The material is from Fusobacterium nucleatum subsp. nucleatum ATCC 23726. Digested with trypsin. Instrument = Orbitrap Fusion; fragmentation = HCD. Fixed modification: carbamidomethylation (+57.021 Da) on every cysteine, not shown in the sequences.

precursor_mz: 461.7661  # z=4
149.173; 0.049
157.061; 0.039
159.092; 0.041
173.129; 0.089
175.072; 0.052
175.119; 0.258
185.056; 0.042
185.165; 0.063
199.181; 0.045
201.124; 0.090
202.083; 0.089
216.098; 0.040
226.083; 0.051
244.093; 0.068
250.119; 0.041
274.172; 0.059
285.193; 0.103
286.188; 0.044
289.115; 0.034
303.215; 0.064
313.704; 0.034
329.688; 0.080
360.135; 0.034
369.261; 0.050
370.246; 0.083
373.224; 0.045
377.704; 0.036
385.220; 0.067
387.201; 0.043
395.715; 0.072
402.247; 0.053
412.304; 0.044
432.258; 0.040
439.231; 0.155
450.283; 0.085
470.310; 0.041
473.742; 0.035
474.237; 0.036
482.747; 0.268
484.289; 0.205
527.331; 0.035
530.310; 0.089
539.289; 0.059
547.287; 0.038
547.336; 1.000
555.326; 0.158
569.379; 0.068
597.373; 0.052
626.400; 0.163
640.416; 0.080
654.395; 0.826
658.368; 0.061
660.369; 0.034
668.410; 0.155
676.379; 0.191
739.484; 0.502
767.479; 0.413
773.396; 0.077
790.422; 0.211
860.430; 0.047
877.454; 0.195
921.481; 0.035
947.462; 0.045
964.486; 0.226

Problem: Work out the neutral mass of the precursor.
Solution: The value is 1843.035 Da, the product of (m/z − 1.00728) and 4.

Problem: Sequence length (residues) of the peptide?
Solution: Peptide length = 16 residues.

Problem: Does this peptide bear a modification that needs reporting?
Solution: No modifications to list.

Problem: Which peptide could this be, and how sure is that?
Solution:
- VLRDLGLLSSNEPFKR	high, 99%

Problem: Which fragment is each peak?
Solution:
  157.061 int. SS-H2O
  173.129 int. LS-CO
  175.072 int. SS
  175.119 y1
  185.165 a2
  201.124 int. LS
  202.083 int. SN
  216.098 int. NE-CO
  226.083 int. NE-H2O
  244.093 int. NE
  274.172 y4++
  286.188 y2-NH3
  289.115 int. SSN
  303.215 y2
  329.688 y5-H2O++
  369.261 b3
  373.224 int. PFK
  385.220 int. LRD
  387.201 y6-NH3++
  395.715 y6++
  439.231 y7++
  450.283 y3
  473.742 y8-H2O++
  474.237 y8-NH3++
  482.747 y8++
  484.289 b4
  530.310 y4-NH3
  539.289 y9++
  547.336 y4
  569.379 a5
  597.373 b5
  626.400 a6
  654.395 b6
  658.368 y5-H2O
  676.379 y5
  739.484 a7
  767.479 b7
  773.396 y6-NH3
  790.422 y6
  860.430 y7-NH3
  877.454 y7
  947.462 y8-NH3
  964.486 y8

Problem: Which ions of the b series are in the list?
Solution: b3, b4, b5, b6 and b7.

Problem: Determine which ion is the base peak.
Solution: The m/z 547.336 peak is y4, meaning the last 4 residues (PFKR), charge 1+.